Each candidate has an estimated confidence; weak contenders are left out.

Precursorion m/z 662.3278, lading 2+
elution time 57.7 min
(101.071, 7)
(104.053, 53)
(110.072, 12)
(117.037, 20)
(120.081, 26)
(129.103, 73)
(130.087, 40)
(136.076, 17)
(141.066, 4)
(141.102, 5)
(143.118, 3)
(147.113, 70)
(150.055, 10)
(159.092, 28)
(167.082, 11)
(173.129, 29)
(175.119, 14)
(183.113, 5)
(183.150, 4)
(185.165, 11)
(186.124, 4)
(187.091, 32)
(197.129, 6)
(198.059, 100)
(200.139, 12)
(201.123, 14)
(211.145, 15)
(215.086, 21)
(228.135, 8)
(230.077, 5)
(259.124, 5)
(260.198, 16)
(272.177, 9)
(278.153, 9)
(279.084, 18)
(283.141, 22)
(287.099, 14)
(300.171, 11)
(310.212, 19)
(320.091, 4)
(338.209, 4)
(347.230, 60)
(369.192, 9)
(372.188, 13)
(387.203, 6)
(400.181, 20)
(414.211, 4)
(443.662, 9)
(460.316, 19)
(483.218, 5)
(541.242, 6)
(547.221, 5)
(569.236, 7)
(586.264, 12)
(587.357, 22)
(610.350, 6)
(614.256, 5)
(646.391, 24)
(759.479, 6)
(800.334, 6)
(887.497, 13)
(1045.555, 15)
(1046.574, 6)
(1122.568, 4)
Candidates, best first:
1. M(+15.99)MGDNIWISLK, 65%
2. MM(+15.99)GDNIWISLK, 35%
The peaks do not settle the modification site.
Source protein: Lipoprotein (HMPREF9195_01508, A0AA87NQS1) | Protein positions: 80-90
Fragment assignments (top candidate):
147.11,y1
260.20,y2
347.23,y3
460.32,y4
646.39,y5
759.48,y6
279.08,b2
129.10,y1-H2O
130.09,y1-NH3
215.09,b2-CH4SO
287.10,int. GDN
369.19,int. WIS-H2O
387.20,int. WIS
400.18,int. GDNI
104.05,Imm-M
159.09,Imm-W

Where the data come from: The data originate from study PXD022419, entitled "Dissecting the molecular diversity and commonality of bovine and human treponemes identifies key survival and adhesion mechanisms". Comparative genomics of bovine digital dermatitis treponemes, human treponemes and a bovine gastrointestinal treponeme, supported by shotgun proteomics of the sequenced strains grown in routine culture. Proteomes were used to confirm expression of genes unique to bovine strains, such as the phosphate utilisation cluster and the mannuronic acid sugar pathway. Digestion was done with trypsin. The experiment used Q Exactive as its mass spectrometer.